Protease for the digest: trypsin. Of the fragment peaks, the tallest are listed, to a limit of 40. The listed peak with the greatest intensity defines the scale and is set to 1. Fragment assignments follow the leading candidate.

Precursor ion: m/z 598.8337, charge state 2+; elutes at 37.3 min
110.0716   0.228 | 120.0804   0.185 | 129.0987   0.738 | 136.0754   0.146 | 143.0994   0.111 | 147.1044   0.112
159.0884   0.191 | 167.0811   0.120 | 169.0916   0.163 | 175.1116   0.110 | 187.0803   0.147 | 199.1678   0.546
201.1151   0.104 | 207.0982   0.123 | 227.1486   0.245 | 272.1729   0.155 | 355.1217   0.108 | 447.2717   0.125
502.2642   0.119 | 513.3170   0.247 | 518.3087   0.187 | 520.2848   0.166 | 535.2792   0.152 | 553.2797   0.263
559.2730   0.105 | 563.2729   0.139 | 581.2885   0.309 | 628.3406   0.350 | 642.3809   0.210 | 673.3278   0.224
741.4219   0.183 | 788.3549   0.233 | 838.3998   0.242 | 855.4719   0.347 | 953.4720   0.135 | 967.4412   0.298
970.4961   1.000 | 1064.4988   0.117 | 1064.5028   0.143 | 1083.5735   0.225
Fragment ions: y(2) at 272.1729, y(4) at 513.3170, y(5) at 628.3406, y(6) at 741.4219, y(7) at 855.4719, y(8) at 970.4961, y(9) at 1083.5735, y(8)-NH3 at 953.4720
Best match: ILDNLDLQPR [0.99]
Modifications: none | Mass error: -2.7 ppm | Matched intensity: 29% | Backbone bonds with an ion: 7 of 9 | Precursor neutral mass: 1195.653 Da